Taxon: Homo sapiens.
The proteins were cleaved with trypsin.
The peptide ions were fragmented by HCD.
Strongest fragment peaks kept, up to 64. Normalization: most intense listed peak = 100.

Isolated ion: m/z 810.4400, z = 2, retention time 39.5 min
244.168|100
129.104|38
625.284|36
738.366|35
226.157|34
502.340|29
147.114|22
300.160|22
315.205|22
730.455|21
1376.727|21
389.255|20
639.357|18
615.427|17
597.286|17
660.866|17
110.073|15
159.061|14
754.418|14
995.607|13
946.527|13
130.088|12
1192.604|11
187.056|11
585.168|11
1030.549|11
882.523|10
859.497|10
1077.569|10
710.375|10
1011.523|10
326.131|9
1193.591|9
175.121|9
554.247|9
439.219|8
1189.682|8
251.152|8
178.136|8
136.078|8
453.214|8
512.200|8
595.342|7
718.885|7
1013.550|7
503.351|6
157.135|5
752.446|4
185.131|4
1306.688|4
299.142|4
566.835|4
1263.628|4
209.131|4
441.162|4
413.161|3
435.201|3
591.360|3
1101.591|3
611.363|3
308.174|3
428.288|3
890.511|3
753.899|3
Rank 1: IADMGHLKYYLAPK
Estimated confidence: 0.99
PTMs: none
Elemental formula: C76H118N18O19S
Monoisotopic mass: 1618.8541 Da
Intensity explained: 65%
Bond coverage: 13 of 13
Taxon: Homo sapiens
Order not fixed by the main ion series: none
Identified fragments:
244.168|100 (y2)
129.104|38 (y1-H2O)
625.284|36 (b6)
738.366|35 (b7)
226.157|34 (y2-H2O)
502.340|29 (?)
147.114|22 (y1)
300.160|22 (b3)
315.205|22 (y3)
730.455|21 (?)
1376.727|21 (b12)
389.255|20 (?)
639.357|18 (?)
615.427|17 (?)
597.286|17 (a6)
660.866|17 (y11²⁺)
110.073|15 (immonium H)
159.061|14 (?)
754.418|14 (y6)
995.607|13 (y8)
946.527|13 (?)
130.088|12 (y1-NH3)
1192.604|11 (b10)
187.056|11 (?)
585.168|11 (?)
1030.549|11 (?)
882.523|10 (y7)
859.497|10 (?)
1077.569|10 (?)
710.375|10 (a7)
1011.523|10 (b9-H2O)
326.131|9 (internal MGH)
1193.591|9 (?)
175.121|9 (?)
554.247|9 (?)
439.219|8 (internal MGHL)
1189.682|8 (y10)
251.152|8 (internal HL)
178.136|8 (?)
136.078|8 (immonium Y)
453.214|8 (?)
512.200|8 (?)
595.342|7 (y10²⁺)
718.885|7 (?)
1013.550|7 (?)
503.351|6 (?)
157.135|5 (a2)
752.446|4 (?)
185.131|4 (b2)
1306.688|4 (?)
299.142|4 (?)
566.835|4 (y9²⁺)
1263.628|4 (?)
209.131|4 (?)
441.162|4 (internal DMGH)
413.161|3 (?)
435.201|3 (?)
591.360|3 (y5)
1101.591|3 (?)
611.363|3 (?)
308.174|3 (internal GHL)
428.288|3 (y4)
890.511|3 (?)
753.899|3 (y13²⁺)